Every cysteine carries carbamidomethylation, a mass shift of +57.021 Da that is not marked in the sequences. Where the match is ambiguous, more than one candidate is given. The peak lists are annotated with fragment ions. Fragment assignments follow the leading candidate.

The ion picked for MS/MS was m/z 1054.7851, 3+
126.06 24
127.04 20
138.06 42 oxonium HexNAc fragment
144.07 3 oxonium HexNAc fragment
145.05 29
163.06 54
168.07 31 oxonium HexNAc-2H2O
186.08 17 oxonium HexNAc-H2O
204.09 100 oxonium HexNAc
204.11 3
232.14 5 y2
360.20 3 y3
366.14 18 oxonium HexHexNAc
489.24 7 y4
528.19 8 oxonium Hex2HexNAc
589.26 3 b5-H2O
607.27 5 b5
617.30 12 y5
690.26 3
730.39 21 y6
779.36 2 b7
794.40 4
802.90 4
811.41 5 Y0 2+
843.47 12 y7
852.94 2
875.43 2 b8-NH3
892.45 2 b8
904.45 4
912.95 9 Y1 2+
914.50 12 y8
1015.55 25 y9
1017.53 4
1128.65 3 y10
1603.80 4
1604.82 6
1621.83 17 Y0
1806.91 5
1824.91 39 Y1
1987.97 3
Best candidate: EYSN[Glycan:HexNAc2Hex7]ITAILQEQGR
Estimated probability: 0.90
Monoisotopic mass: 3161.3393 Da
Explained intensity: 71%
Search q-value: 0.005
From protein: Ribonuclease T2 (rntB, P10281)
Species: Aspergillus oryzae
Precursor neutral mass: 3161.333 Da
Order not shown by the fragments: E1-N4, G13-R14

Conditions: Species in the dataset: Lathyrus oleraceus and Aspergillus oryzae RIB40. Sample details: material: aqueous extract of colonized pea; time: 7 days; medium: whole yellow pea (solid-state fermentation). For digestion, trypsin was used. The instrument was Orbitrap Exploris 480.